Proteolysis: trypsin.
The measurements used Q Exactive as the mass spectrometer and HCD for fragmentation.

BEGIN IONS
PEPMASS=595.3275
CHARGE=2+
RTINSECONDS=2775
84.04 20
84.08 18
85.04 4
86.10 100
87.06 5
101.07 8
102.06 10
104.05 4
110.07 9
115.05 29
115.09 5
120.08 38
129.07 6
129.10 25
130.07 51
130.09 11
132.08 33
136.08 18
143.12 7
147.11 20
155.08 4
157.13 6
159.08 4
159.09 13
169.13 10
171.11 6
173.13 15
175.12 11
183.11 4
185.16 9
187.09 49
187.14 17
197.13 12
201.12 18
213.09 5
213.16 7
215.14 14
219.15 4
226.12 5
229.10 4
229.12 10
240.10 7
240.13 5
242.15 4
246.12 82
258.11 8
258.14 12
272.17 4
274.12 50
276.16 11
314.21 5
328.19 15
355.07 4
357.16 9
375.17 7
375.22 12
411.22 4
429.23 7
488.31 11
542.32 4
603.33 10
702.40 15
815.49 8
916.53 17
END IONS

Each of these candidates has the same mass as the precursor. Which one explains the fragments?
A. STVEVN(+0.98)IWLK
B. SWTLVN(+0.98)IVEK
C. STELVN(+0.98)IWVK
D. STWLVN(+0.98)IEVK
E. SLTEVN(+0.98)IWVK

B (SWTLVN(+0.98)IVEK). Matches among the b and y ions: 1 for A, 10 for B, 1 for C, 7 for D and 2 for E.

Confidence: high, 99%
Assignments:
ion	m/z
imm E-H2O	84.04
imm K-NH3	84.08
imm L/I	86.10
imm E	102.06
y_1-H2O	129.10
y_1-NH3	130.09
y_1	147.11
imm W	159.09
int. LV-CO	185.16
int. TL-CO	187.14
int. TL-H2O	197.13
int. N(+0.98)I-CO	201.12
int. LV	213.16
int. TL	215.14
int. N(+0.98)I	229.12
a_2	246.12
y_2-H2O	258.14
b_2	274.12
y_2	276.16
int. TLV	314.21
int. LVN(+0.98)	328.19
b_3-H2O	357.16
b_3	375.17
y_3	375.22
int. TLVN(+0.98)	429.23
y_4	488.31
y_5	603.33
y_6	702.40
y_7	815.49
y_8	916.53